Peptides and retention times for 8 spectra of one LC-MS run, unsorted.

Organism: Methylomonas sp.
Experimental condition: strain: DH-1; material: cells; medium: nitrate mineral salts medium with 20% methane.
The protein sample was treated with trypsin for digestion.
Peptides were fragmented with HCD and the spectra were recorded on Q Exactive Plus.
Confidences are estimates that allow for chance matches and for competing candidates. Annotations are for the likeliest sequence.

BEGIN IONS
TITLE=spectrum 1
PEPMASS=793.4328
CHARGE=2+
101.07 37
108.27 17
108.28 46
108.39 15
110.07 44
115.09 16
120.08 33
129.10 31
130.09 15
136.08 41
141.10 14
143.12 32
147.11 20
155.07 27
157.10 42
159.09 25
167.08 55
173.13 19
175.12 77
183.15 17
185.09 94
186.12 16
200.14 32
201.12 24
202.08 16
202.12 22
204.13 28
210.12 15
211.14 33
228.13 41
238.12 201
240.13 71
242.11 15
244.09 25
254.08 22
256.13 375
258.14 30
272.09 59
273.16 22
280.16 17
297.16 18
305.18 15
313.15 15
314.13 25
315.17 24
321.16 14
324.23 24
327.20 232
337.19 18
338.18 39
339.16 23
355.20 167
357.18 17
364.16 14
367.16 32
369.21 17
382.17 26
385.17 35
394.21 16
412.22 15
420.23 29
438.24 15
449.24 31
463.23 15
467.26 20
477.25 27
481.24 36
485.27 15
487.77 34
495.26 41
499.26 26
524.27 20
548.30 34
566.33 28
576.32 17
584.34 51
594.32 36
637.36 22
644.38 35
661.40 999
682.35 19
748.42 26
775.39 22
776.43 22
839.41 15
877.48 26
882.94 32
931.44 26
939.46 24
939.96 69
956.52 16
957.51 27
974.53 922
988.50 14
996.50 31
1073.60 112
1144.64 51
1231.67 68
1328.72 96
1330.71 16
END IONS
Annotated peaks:
136.08 imm Y
157.10 int(PS-CO)
167.08 int(PS-H2O)
173.13 int(SL-CO)
175.12 y1
183.15 int(LP-CO)
185.09 int(PS)
201.12 int(SL)
211.14 int(LP)
238.12 int(PSA-H2O)
240.13 b3-H2O
256.13 int(PSA)
258.14 b3
314.13 int(PTD)
321.16 y2-NH3
324.23 int(PLI)
327.20 a4
337.19 b4-H2O
338.18 y2
355.20 b4
369.21 int(LPSA)
487.77 y8++
495.26 b6-H2O
524.27 int(PTDPL)
594.32 b7-H2O
637.36 int(PTDPLI)
644.38 y5-NH3
661.40 y5
776.43 y6
877.48 y7
956.52 y8-H2O
957.51 y8-NH3
974.53 y8
1073.60 y9
1144.64 y10
1231.67 y11
1328.72 y12
Putative peptide: GSLPSAVPTDPLIYR - firm, 99%
Retention time: 35.2 min

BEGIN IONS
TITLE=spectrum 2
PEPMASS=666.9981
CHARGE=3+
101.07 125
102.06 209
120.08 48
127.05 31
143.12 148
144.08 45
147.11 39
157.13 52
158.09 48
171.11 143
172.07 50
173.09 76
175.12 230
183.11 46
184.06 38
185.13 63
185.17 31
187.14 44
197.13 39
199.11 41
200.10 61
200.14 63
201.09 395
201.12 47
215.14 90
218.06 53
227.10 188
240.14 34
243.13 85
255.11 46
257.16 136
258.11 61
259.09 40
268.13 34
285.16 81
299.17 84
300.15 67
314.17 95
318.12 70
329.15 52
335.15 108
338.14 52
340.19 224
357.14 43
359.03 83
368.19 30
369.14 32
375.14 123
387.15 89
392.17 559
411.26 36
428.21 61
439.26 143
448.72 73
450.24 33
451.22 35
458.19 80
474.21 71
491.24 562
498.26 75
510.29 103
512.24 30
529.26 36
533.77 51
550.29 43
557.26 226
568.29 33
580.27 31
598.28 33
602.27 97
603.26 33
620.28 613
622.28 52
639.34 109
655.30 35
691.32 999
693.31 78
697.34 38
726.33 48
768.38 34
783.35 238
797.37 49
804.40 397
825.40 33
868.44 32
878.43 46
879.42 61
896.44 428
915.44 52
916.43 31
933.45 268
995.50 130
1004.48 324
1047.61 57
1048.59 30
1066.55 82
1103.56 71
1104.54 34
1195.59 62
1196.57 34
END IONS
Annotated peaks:
101.07 imm Q
102.06 imm E
143.12 a2
157.13 int(LA-CO)
158.09 y1-NH3
171.11 b2
173.09 int(AE-CO)
175.12 y1
185.13 int(LA)
199.11 int(EP-CO)
200.10 int(AQ)
201.09 int(AE)
215.14 int(EL-CO)
218.06 int(GC[Carbamidomethyl])
227.10 int(EP)
243.13 int(EL)
258.11 int(QE)
259.09 int(EE)
299.17 b3
314.17 int(AEL)
318.12 y2-NH3
329.15 int(AQE)
335.15 y2
340.19 int(PEL)
369.14 int(QEE-H2O)
375.14 y3-NH3
387.15 int(QEE)
392.17 y3
428.21 b4
439.26 int(PELV)
458.19 int(AQEE)
474.21 y4-NH3
491.24 y4
510.29 int(PELVA)
529.26 a5
557.26 b5
602.27 y5-H2O
620.28 y5
639.34 int(PELVAE)
691.32 y6
783.35 b7
804.40 y7
878.43 b8-H2O
896.44 b8
915.44 y8-H2O
916.43 y8-NH3
933.45 y8
995.50 b9
1004.48 y9
1066.55 b10
1195.59 b11
Putative peptide: VAQEEPELVAELAEVGC[Carbamidomethyl]R - firm, 99%
Retention time: 40.2 min

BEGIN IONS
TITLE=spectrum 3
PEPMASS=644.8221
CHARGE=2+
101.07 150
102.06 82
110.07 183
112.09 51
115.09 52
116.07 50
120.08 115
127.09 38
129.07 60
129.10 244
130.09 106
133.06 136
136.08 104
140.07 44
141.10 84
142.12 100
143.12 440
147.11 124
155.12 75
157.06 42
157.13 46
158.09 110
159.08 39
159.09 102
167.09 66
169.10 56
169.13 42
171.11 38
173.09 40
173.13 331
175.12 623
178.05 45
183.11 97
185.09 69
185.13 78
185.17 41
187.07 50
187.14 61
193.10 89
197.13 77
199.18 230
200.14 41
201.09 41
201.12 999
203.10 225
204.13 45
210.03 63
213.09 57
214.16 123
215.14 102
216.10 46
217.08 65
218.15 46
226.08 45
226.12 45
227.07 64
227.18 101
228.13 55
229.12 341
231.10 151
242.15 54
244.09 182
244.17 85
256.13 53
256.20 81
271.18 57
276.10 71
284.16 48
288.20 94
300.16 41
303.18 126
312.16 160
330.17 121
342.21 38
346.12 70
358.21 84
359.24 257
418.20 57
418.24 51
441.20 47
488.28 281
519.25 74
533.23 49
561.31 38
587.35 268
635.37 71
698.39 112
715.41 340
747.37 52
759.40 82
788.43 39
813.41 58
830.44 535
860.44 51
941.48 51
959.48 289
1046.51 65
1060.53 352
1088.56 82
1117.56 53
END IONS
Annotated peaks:
101.07 imm Q
102.06 imm E
112.09 imm R-NH3
157.13 int(AI-CO)
158.09 y1-NH3
173.09 int(EA-CO)
175.12 y1
185.13 int(AI)
187.14 int(LT-CO)
197.13 int(LT-H2O)
200.14 int(QV-CO)
201.09 int(EA)
201.12 a2
203.10 int(TE-CO)
213.09 int(TE-H2O)
215.14 int(LT)
216.10 int(DQ-CO)
228.13 int(QV)
229.12 b2
231.10 int(TE)
244.09 int(DQ)
271.18 y2-NH3
288.20 y2
300.16 int(VEA)
312.16 b3-H2O
330.17 b3
342.21 y3-NH3
346.12 int(TED)
358.21 y6++
359.24 y3
441.20 b4-H2O
488.28 y4
587.35 y5
698.39 y6-NH3
715.41 y6
813.41 y7-NH3
830.44 y7
941.48 y8-H2O
959.48 y8
1060.53 y9
Putative peptide: DLTEDQVEAIR - firm, 99%
Retention time: 27.9 min

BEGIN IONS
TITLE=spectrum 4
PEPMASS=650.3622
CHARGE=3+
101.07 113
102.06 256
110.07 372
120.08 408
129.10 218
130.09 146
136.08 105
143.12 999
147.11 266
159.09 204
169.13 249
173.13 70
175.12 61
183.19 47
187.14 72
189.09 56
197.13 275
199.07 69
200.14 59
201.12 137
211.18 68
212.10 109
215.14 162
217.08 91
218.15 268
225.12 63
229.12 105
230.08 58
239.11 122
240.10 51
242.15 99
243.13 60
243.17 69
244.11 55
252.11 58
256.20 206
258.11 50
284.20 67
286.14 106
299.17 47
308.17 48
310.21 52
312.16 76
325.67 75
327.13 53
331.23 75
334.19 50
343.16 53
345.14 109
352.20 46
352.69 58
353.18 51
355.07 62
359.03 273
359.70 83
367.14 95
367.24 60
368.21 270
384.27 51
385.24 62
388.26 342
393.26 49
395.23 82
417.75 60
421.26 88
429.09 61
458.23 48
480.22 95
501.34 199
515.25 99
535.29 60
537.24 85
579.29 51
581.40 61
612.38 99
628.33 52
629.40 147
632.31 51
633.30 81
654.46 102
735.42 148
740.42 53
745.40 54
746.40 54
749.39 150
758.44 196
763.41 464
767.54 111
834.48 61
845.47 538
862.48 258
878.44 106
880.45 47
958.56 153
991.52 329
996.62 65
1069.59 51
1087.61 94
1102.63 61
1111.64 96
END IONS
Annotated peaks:
101.07 imm Q
102.06 imm E
110.07 imm H
129.10 y1-H2O
130.09 y1-NH3
143.12 a2
147.11 y1
189.09 int(SE-CO)
199.07 int(SE-H2O)
200.14 y2-H2O
201.12 y2-NH3
215.14 int(EL-CO)
217.08 int(SE)
218.15 y2
225.12 int(EL-H2O)
229.12 int(DL)
230.08 int(ND)
240.10 int(EQ-H2O)
242.15 int(QL)
243.13 int(EL)
252.11 int(HN)
256.20 a3
258.11 int(EQ)
284.20 b3
299.17 int(QLG)
308.17 int(GIH)
325.67 b6++
327.13 int(SEQ-H2O)
331.23 y3
343.16 int(NDL)
345.14 int(SEQ)
367.14 int(HND)
388.26 y4
393.26 a4
421.26 b4
458.23 int(LSEQ)
480.22 int(IHND)
501.34 y5
535.29 b5
612.38 y6-NH3
629.40 y6
632.31 b6-H2O
633.30 b6-NH3
735.42 a7
745.40 b7-H2O
758.44 y7
763.41 b7
834.48 a8
845.47 y8
862.48 b8
958.56 y9
991.52 b9
1069.59 y10-H2O
1087.61 y10
Putative peptide: IGIHNDLVELSEQLGIAK - firm, 99%
Retention time: 42.8 min

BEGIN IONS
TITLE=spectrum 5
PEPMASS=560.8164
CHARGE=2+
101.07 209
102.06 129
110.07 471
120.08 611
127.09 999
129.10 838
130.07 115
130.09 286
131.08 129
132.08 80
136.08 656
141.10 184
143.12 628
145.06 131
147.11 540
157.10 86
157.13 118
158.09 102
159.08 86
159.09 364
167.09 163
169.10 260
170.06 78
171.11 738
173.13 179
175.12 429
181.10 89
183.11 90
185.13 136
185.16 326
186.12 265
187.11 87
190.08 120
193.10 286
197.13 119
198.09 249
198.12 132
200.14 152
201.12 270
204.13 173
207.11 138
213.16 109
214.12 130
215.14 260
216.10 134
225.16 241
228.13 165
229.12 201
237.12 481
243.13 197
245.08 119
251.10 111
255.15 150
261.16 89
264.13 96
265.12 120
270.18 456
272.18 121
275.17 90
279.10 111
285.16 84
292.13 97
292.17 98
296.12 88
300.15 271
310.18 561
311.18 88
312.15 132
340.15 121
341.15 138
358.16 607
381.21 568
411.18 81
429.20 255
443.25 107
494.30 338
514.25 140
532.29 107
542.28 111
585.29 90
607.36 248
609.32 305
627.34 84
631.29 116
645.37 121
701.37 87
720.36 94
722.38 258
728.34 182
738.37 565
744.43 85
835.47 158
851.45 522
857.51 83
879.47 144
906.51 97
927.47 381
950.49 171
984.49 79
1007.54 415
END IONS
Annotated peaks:
102.06 imm E
129.10 y1-H2O
130.09 y1-NH3
136.08 imm Y
143.12 a2
147.11 y1
171.11 b2
270.18 b3
292.17 y2-H2O
300.15 int(DIA)
310.18 y2
340.15 int(IED-H2O)
358.16 int(IED)
381.21 y3
429.20 int(EDIA)
494.30 y4
609.32 y5
627.34 b6
720.36 y6-H2O
738.37 y6
851.45 y7
1007.54 y9
Putative peptide: IGVIEDIAYK - firm, 99%
Retention time: 28.9 min

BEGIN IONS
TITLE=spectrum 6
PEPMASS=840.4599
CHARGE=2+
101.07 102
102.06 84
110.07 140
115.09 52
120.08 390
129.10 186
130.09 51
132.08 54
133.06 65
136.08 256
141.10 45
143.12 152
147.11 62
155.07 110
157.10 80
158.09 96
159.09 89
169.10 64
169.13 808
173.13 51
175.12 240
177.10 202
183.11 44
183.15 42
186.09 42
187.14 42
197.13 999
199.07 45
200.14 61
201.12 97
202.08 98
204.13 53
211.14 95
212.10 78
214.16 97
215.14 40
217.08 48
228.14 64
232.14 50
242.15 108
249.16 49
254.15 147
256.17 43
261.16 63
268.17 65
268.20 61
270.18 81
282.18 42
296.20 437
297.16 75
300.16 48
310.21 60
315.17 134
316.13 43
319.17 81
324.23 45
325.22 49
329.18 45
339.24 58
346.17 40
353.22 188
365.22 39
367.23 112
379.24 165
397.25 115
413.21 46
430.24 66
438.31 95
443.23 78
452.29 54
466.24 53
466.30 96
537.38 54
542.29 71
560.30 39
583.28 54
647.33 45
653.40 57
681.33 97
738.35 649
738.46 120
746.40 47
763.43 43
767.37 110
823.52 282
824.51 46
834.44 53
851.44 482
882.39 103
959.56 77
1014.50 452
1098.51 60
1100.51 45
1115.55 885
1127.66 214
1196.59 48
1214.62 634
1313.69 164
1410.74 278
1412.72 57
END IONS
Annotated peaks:
120.08 imm F
129.10 a2
136.08 imm Y
157.10 b2
158.09 y1-NH3
169.13 int(PV-CO)
173.13 int(VT-CO)
175.12 y1
183.11 int(VT-H2O)
183.15 int(LP-CO)
197.13 int(PV)
201.12 int(VT)
211.14 int(LP)
232.14 y2
268.17 int(GLP)
270.18 b3
296.20 int(PVV)
310.21 int(LPV)
319.17 y3
339.24 a4
367.23 b4
397.25 int(PVVT)
438.31 a5
466.24 y4
466.30 b5
681.33 y6
738.35 y7
851.44 y8
1014.50 y9
1115.55 y10
1214.62 y11
1313.69 y12
1410.74 y13
Putative peptide: VGLPVVTYLGNTFSGR - firm, 99%
Retention time: 44.7 min

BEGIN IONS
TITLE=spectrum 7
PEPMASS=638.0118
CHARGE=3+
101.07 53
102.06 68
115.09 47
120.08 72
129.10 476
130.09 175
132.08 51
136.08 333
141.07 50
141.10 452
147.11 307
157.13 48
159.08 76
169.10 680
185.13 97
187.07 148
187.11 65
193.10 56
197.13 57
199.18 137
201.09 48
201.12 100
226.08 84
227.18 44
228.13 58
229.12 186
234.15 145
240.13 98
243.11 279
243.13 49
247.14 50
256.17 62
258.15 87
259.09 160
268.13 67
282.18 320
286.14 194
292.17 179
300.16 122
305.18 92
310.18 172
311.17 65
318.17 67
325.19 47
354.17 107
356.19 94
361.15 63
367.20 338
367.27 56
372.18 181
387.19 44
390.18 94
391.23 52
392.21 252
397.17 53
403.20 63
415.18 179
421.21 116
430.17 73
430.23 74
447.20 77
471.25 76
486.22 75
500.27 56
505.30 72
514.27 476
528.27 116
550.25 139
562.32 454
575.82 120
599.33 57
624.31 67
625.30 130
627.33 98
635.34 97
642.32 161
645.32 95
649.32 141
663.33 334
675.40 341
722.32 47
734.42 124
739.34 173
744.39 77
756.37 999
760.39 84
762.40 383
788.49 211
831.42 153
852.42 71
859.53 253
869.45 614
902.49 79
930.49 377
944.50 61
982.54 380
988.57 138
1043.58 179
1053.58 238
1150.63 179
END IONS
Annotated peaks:
101.07 imm Q
102.06 imm E
120.08 imm F
129.10 y1-H2O
130.09 y1-NH3
136.08 imm Y
141.10 int(PA-CO)
147.11 y1
157.13 int(AL-CO)
169.10 int(PA)
185.13 int(AL)
197.13 int(VP)
199.18 int(LI-CO)
227.18 int(LI)
228.13 int(IN)
240.13 int(KE-H2O)
243.11 int(NQ)
243.13 int(EI)
258.15 int(KE)
259.09 int(EE)
282.18 int(PAL)
292.17 b2
310.18 y2
354.17 int(EEI-H2O)
356.19 int(INQ)
367.20 y3
372.18 int(EEI)
390.18 int(NQF)
403.20 b3-H2O
421.21 b3
430.23 b7++
447.20 int(NQFG)
471.25 int(EEIV)
500.27 int(KEEI)
514.27 y4
550.25 b4
575.82 y10++
625.30 y5-NH3
635.34 a5
642.32 y5
645.32 b5-H2O
663.33 b5
739.34 y6-NH3
744.39 b6-H2O
756.37 y6
762.40 b6
852.42 y7-NH3
869.45 y7
930.49 b8
982.54 y8
1043.58 b9
1053.58 y9
1150.63 y10
Putative peptide: YKEEIVPALINQFGYK - firm, 99%
Likely co-fragmented peptide: ADVEALLGLSASK (2+, m/z 637.35): b2 187.07, y2 234.15, b3 286.14, y3 305.18, y4 392.21, b4 415.18, b5 486.22, y5 505.30, y6 562.32, y7 675.40, y9 859.53, y10 988.57
Retention time: 36.9 min

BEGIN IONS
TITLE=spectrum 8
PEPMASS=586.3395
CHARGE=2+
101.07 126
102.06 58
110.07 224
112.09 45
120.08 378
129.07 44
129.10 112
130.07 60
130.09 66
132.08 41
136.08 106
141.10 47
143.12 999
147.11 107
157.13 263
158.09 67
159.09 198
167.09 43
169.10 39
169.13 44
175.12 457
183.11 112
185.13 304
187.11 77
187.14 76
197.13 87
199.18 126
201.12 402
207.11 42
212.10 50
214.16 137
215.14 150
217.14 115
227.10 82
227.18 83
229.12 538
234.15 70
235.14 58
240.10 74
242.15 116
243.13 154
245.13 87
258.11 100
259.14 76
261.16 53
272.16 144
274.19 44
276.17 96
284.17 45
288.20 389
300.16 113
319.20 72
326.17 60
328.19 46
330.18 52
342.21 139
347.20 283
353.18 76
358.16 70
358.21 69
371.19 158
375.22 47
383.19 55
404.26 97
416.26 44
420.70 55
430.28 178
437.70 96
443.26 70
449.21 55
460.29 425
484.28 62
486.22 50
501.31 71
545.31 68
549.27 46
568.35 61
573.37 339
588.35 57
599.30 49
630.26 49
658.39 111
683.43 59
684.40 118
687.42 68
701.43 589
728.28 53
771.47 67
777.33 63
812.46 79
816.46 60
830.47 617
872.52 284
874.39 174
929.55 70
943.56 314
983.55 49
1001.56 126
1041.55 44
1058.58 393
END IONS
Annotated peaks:
101.07 imm Q
102.06 imm E
112.09 imm R-NH3
158.09 y1-NH3
175.12 y1
201.12 a2
229.12 b2
259.14 y2-NH3
276.17 y2
330.18 y3-NH3
342.21 b3
347.20 y3
353.18 int(IEQ-H2O)
371.19 int(IEQ)
443.26 y4-NH3
460.29 y4
484.28 int(IEQI)
486.22 int(DIEQ)
573.37 y5
599.30 b5
683.43 y6-H2O
684.40 y6-NH3
701.43 y6
812.46 y7-H2O
830.47 y7
943.56 y8
1041.55 y9-NH3
1058.58 y9
Putative peptide: IDIEQIIATR - firm, 99%
Retention time: 37.3 min